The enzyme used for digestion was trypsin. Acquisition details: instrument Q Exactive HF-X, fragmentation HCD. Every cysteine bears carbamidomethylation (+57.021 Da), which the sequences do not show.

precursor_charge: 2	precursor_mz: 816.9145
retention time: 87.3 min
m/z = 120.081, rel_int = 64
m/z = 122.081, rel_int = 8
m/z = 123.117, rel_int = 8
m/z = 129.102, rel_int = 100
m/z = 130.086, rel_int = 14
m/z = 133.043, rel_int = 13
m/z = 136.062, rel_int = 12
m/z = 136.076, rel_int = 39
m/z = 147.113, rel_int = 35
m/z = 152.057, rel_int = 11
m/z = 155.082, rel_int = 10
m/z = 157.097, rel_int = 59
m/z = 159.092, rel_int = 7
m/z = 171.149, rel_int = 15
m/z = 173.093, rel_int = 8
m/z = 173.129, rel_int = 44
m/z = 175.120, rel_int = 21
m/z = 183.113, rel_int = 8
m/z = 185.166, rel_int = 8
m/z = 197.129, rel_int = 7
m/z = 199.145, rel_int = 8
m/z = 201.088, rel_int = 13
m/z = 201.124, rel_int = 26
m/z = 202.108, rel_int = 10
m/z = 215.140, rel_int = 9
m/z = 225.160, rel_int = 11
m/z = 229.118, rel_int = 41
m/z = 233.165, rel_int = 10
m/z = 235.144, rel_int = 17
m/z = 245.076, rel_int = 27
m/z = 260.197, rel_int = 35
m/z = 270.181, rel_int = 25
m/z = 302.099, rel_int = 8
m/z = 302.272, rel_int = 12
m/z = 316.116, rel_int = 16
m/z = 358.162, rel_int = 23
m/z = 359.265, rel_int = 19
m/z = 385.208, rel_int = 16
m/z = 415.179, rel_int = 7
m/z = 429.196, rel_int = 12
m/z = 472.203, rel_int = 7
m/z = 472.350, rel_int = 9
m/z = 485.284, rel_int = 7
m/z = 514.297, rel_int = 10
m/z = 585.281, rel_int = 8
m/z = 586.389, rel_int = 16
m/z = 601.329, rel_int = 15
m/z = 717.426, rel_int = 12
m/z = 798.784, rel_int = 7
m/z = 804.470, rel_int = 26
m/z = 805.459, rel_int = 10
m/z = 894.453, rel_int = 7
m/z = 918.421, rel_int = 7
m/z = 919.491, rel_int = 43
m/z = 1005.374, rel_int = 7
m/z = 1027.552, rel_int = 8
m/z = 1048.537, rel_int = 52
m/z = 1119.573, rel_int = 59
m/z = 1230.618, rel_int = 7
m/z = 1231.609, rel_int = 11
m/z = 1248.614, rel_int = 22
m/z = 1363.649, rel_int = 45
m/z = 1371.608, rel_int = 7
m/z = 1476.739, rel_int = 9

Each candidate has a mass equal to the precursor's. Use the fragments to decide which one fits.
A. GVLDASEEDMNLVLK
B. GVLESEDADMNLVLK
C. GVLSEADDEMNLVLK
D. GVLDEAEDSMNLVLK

Choose D, GVLDEAEDSMNLVLK.

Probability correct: 0.99
Fragment ions:
129.10: a2
130.09: y1-NH3
147.11: y1
157.10: b2
173.09: EA-CO internal
201.09: EA internal
201.12: LD-CO internal
229.12: LD internal
245.08: DE internal
260.20: y2
270.18: b3
316.12: DEA internal
358.16: LDE internal
359.27: y3
385.21: b4
429.20: LDEA internal
472.35: y4
585.28: b6
586.39: y5
717.43: y6
804.47: y7
919.49: y8
1048.54: y9
1119.57: y10
1248.61: y11
1363.65: y12
1476.74: y13